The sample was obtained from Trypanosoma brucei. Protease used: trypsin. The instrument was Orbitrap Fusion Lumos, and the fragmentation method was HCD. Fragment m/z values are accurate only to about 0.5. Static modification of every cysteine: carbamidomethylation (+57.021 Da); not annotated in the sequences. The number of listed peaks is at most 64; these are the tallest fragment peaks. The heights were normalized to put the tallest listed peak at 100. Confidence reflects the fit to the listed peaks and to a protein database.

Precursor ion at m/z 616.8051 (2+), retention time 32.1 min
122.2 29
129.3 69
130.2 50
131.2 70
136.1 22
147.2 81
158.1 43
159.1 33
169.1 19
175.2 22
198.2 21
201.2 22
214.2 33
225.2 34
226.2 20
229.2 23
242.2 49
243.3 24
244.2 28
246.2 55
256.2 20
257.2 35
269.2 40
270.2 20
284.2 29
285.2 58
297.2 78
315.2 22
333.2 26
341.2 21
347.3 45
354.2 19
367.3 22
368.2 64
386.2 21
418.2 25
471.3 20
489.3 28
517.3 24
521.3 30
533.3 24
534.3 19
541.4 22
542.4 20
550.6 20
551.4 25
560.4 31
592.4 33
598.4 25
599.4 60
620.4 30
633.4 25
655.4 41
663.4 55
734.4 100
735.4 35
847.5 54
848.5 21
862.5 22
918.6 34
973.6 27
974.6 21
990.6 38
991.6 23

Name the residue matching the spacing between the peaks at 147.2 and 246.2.
The separation is 99.0, consistent with valine (V) at residue mass 99.1.

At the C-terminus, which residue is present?
Lysine, i.e. K.

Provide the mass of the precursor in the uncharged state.
1231.596 Da = 2 × (m/z − 1.00728).

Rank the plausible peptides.
- EGGAALAAACDVK [99%]

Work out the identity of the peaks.
734.4 (y7+); 147.2 (y1+); 297.2 (b4-H2O+); 129.3 (y1-H2O+); 663.4 (y6+); 246.2 (y2+); 847.5 (y8+); 735.4 (y7+ 13C); 918.6 (y9+); 592.4 (y5+); 521.3 (y4+); 244.2 (b3+); 229.2 (y2-NH3+); 315.2 (b4+); 848.5 (y8+ 13C); 386.2 (b5+); 471.3 (a6+); 169.1 (b2-H2O+)

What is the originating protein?
Uncharacterized protein (Tb05.1P6.770, Q57ZP7), residues 383 to 395.

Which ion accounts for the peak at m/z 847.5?
The peak at m/z 847.5 is the ion y8+, which here means the last 8 residues (LAAACDVK), charge 1+.

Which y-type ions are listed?
y1, y2, y4, y5, y6, y7, y8 and y9.